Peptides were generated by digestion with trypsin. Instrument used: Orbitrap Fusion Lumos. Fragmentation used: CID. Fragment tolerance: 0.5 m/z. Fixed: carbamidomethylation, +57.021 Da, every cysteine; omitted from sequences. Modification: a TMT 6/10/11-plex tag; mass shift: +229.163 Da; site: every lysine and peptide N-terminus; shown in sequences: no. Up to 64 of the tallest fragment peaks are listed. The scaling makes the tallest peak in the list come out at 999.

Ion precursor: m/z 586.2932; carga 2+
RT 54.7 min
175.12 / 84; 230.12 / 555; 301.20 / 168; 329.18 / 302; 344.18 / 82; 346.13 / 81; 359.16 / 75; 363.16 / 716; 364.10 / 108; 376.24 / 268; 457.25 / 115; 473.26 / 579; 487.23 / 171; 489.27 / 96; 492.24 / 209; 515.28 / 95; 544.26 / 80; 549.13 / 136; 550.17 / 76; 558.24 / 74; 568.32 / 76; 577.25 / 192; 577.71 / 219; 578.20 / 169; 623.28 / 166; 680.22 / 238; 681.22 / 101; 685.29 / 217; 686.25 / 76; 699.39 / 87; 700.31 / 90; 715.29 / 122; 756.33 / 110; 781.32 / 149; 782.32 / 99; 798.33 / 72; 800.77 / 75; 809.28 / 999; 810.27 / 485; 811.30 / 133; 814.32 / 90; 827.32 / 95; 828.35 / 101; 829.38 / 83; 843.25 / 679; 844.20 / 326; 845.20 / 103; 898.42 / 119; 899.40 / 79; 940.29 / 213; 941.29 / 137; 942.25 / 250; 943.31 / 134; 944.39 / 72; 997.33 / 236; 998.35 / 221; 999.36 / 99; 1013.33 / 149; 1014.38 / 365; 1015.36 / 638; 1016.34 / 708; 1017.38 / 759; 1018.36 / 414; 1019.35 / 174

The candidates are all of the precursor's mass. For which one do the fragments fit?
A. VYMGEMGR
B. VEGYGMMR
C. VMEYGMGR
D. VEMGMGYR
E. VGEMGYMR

Answer: A
Totals of matched b and y ions: 11 for A, 5 for B, 7 for C, 4 for D and 5 for E.

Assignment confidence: 0.99
Annotation:
y1	175.12
a1	301.20
b1	329.18
y3-NH3	346.13
y3	363.16
y3 13C	364.10
b2 or y4	492.24
y5	549.13
prec-H2O^2	577.25
b3	623.28
y6 or b4	680.22
b5	809.28
b5 13C	810.27
y7	843.25
y7 13C	844.20
b6	940.29
b6 13C	941.29
b7	997.33